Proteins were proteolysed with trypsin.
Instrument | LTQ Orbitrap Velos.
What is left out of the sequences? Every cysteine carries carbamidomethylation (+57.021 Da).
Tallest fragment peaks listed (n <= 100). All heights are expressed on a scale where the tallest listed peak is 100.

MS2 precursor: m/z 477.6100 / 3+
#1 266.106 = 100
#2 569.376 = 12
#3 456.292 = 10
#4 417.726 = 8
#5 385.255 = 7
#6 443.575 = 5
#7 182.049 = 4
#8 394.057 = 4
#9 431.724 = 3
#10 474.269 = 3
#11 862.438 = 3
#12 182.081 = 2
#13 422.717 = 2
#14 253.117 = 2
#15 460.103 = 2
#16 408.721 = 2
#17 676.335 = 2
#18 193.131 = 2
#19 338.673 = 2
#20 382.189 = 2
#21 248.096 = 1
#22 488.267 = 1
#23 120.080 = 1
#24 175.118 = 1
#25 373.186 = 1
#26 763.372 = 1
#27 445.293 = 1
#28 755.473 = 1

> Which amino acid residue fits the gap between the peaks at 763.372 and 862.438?
They sit 99.066 apart, and that matches valine (V) (residue mass 99.068).

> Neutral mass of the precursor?
1429.808 Da, found by subtracting 1.00728 from the m/z and multiplying the difference by 3.

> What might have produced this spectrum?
{"FRKEDSVIAPIR": 0.99}

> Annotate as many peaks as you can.
175.118 [y1+], 385.255 [y3+], 193.131 [y3++], 456.292 [y4+], 569.376 [y5+], 755.473 [y7+], 676.335 [b5+], 338.673 [b5++], 763.372 [b6+], 382.189 [b6++], 862.438 [b7+], 431.724 [b7++], 488.267 [b8++], 373.186 [b6-H2O++], 422.717 [b7-H2O++], 120.080 [imm. F]

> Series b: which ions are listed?
b5, b6, b7 and b8.